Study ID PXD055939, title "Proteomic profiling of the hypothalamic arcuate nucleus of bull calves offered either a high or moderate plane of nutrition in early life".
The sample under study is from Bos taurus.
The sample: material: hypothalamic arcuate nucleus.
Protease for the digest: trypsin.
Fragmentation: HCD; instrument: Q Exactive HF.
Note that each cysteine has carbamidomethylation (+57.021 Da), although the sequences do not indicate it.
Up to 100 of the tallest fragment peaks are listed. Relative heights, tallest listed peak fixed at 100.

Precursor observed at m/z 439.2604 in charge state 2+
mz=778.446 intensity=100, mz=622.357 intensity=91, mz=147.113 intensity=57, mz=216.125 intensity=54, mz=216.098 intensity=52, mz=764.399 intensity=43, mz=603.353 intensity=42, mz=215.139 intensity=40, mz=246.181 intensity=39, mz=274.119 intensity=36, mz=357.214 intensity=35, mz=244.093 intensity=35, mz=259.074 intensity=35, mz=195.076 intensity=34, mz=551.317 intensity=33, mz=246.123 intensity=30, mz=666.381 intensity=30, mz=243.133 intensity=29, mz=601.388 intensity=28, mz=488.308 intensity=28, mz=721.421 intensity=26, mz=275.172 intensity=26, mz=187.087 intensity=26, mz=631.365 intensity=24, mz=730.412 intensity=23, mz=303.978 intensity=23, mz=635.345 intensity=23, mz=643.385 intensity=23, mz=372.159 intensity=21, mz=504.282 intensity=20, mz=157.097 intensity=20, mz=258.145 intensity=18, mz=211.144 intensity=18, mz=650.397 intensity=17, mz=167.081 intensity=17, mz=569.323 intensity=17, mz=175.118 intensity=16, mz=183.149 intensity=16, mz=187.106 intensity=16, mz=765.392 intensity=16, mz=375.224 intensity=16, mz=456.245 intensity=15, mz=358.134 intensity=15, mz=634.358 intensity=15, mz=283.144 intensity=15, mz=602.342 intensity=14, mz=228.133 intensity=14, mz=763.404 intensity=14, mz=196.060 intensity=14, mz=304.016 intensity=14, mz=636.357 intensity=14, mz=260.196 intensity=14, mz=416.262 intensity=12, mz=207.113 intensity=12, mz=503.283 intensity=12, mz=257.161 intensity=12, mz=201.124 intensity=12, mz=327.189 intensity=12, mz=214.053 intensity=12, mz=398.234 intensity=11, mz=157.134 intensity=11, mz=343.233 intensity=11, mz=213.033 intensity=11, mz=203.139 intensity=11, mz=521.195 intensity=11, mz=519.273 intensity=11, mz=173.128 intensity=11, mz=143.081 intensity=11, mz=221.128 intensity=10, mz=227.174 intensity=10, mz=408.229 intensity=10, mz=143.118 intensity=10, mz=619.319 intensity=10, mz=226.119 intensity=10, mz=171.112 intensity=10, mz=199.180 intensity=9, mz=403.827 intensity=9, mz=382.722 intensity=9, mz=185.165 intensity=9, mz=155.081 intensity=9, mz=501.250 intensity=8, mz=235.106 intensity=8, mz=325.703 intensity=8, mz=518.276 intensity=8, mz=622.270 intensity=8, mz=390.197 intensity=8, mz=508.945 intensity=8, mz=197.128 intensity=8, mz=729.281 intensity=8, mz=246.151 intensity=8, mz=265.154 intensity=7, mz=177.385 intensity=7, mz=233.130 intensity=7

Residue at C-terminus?
K, that is, lysine.

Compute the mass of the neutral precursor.
That works out to 876.506 Da: (m/z − 1.00728) × 2.

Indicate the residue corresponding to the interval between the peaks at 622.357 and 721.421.
Peak-to-peak difference 99.064; matches valine (V), residue mass 99.068.

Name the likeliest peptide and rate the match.
VGVALYGAK (near certain)

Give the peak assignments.
147.113 y1, 157.097 b2, 201.124 y2-NH3, 228.133 GVA internal, 257.161 y3-H2O, 258.145 y3-NH3, 275.172 y3, 551.317 y5, 603.353 b6, 622.357 y6, 721.421 y7, 778.446 y8